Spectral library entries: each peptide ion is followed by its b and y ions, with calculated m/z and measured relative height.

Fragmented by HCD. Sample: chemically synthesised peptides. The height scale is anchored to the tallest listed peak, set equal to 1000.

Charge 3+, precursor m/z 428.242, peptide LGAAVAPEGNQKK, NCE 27
147.113 | 40 = y1
171.113 | 470 = b2
242.150 | 350 = b3
275.208 | 20 = y2
287.669 | 20 = y5(2+)
313.187 | 110 = b4
400.717 | 870 = y7(2+)
412.255 | 50 = b5
436.235 | 440 = y8(2+)
483.293 | 30 = b6
485.769 | 160 = y9(2+)
517.309 | 20 = y4
521.288 | 190 = y10(2+)
556.807 | 160 = y11(2+)
574.331 | 160 = y5
585.317 | 470 = y12(2+)
703.373 | 110 = y6
800.426 | 1000 = y7
871.463 | 430 = y8
970.532 | 60 = y9
1041.569 | 20 = y10

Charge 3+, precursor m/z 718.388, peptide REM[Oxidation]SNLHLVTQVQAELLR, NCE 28
175.119 | 70 = y1
288.203 | 30 = y2
401.287 | 50 = y3
442.706 | 1000 = b7(2+)
499.248 | 780 = b8(2+)
529.304 | 20 = y9(2+)
530.330 | 40 = y4
548.782 | 480 = b9(2+)
599.306 | 160 = b10(2+)
601.367 | 100 = y5
634.261 | 40 = b5
663.335 | 190 = b11(2+)
703.909 | 60 = y12(2+)
712.869 | 150 = b12(2+)
729.425 | 290 = y6
747.345 | 300 = b6
776.899 | 80 = b13(2+)
812.417 | 40 = b14(2+)
828.494 | 280 = y7
876.939 | 50 = b15(2+)
884.404 | 110 = b7
933.481 | 40 = b16(2+)
956.552 | 240 = y8
997.488 | 30 = b8
1057.600 | 570 = y9
1096.557 | 30 = b9
1156.668 | 360 = y10
1269.753 | 140 = y11

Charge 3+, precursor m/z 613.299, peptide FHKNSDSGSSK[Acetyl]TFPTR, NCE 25
175.119 | 50 = y1
187.113 | 10 = y3(2+)
260.648 | 30 = y4(2+)
276.167 | 40 = y2
285.135 | 220 = b2
311.171 | 10 = y5(2+)
365.169 | 90 = b6(2+)
373.219 | 650 = y3
396.224 | 120 = y6(2+)
408.685 | 30 = b7(2+)
413.230 | 10 = b3
437.196 | 50 = b8(2+)
439.740 | 210 = y7(2+)
480.712 | 160 = b9(2+)
483.256 | 80 = y8(2+)
511.767 | 40 = y9(2+)
520.288 | 520 = y4
524.228 | 110 = b10(2+)
555.283 | 40 = y10(2+)
609.281 | 520 = b11(2+)
621.336 | 1000 = y5
659.805 | 300 = b12(2+)
729.331 | 60 = b6
733.339 | 220 = b13(2+)
777.381 | 350 = y14(2+)
791.441 | 200 = y6
816.363 | 60 = b7
832.389 | 30 = b15(2+)
845.911 | 20 = y15(2+)
873.385 | 90 = b8
878.473 | 200 = y7
960.417 | 140 = b9
965.505 | 60 = y8
1022.527 | 60 = y9
1047.449 | 70 = b10
1109.559 | 50 = y10
1217.555 | 40 = b11

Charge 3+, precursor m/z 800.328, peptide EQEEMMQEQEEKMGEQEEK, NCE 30
147.113 | 156 = y1
258.108 | 428 = b2
276.155 | 221 = y2
387.151 | 91 = b3
405.198 | 91 = y3
489.732 | 26 = y8(2+)
533.257 | 143 = y4
554.253 | 13 = y9(2+)
662.299 | 52 = y5
682.804 | 143 = y11(2+)
719.321 | 403 = y6
747.325 | 273 = y12(2+)
775.311 | 26 = b12(2+)
811.354 | 390 = y13(2+)
850.361 | 428 = y7
876.874 | 1000 = y14(2+)
933.863 | 91 = b15(2+)
942.395 | 636 = y15(2+)
978.456 | 221 = y8
997.892 | 117 = b16(2+)
1006.916 | 325 = y16(2+)
1035.376 | 26 = b8
1062.414 | 143 = b17(2+)
1071.437 | 455 = y17(2+)
1107.499 | 182 = y9
1236.541 | 156 = y10
1364.600 | 117 = y11
1493.642 | 104 = y12